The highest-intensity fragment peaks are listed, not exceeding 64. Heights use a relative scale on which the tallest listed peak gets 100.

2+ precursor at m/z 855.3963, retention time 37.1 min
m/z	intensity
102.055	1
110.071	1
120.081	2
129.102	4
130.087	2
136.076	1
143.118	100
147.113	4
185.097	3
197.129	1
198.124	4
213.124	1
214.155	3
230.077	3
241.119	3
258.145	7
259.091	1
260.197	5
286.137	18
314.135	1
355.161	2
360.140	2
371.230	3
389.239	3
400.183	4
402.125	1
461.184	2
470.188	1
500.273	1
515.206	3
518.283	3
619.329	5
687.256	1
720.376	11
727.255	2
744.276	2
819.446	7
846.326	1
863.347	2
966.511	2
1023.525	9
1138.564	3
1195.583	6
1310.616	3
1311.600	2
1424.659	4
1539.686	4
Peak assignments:
imm(E) 102.055
imm(F) 120.081
y1-H2O 129.102
y1-NH3 130.087
a1 143.118
y1 147.113
internal DN 230.077
a2 258.145
internal EE 259.091
y2 260.197
b2 286.137
internal TEE 360.140
y3-H2O 371.230
y3 389.239
b3 400.183
internal DNDG 402.125
internal TTEE 461.184
y4-H2O 500.273
b4 515.206
y4 518.283
y5 619.329
b6 687.256
y6 720.376
b7-NH3 727.255
b7 744.276
y7 819.446
y8 966.511
y9 1023.525
y10 1138.564
y11 1195.583
y12 1310.616
y13 1424.659
y14 1539.686
Best candidate: (cam)-IDNDGDGFVTTEELK (confidence 0.85)
PTMs: carbamidomethylation on the N-terminus; Calculated monoisotopic mass: 1708.7792 Da; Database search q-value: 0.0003; Residues whose order the peaks leave open: none

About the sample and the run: The biological material was derived from Homo sapiens. RIPA/IP buffer lysis, anti-Flag M2 magnetic bead pull-down, 3xFlag peptide elution, reduction, alkylation, trypsin digestion, C18 desalting; LC-MS/MS on Q Exactive. The sample: strain: U2OS; material: cells; genotype: stable expression of 3xFlag-tagged C3orf33; treatment: anti-Flag affinity purification; medium: DMEM high glucose with 10% FBS; extract: anti-Flag bead eluate (3xFlag peptide competition). The proteins underwent trypsin digestion. MS/MS acquired on Q Exactive.